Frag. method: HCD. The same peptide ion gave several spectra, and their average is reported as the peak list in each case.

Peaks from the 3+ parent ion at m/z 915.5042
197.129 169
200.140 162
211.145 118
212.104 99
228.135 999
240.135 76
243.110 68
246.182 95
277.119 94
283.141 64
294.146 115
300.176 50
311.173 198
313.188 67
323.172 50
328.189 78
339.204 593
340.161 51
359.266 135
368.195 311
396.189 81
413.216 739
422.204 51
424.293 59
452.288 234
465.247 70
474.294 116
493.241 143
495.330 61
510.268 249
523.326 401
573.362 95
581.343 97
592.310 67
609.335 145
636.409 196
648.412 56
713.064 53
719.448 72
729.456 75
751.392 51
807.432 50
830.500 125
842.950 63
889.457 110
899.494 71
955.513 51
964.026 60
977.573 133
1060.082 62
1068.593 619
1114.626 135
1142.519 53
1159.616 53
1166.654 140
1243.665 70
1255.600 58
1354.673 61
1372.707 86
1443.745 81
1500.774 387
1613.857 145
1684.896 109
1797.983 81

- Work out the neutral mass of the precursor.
  Neutral mass: 2743.491 Da; formula: (m/z − 1.00728) × 3.

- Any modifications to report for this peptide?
  Yes, it carries carbamidomethylation on the N-terminus.

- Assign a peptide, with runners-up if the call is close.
  (+57.02)-LGANPVPLQLAIGAEEHFTGVVDLVK
Estimated confidence: 99%
Next best: none

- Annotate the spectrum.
  int PV: 197.129
a2: 200.140
int PL: 211.145
int NP: 212.104
b2: 228.135
int GAN: 243.110
y2: 246.182
int ANP: 283.141
int NPV: 311.173
int QLA: 313.188
int VDL: 328.189
int PLQ: 339.204
int GANP: 340.161
y3: 359.266
b4-17: 396.189
b4: 413.216
int PLQL: 452.288
y4: 474.294
b5-17: 493.241
b5: 510.268
int PLQLA: 523.326
y5: 573.362
a6: 581.343
b6-17: 592.310
b6: 609.335
int PLQLAI: 636.409
int PVPLQL: 648.412
y7: 729.456
y15^2+: 807.432
y8: 830.500
y16^2+: 842.950
y17^2+: 899.494
y9: 977.573
y20-17^2+: 1060.082
y20^2+: 1068.593
y10: 1114.626
y22^2+: 1166.654
y11: 1243.665
y12: 1372.707
y13: 1443.745
y14: 1500.774
y15: 1613.857
y16: 1684.896
y17: 1797.983

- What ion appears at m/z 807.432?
  The signal at m/z 807.432 is annotated y15^2+: the last 15 residues (IGAEEHFTGVVDLVK), charge 2+.

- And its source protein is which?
  Elongation factor G (fusA, P0A6M8), residues 162 to 187.

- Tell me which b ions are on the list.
  b2, b4, b5 and b6.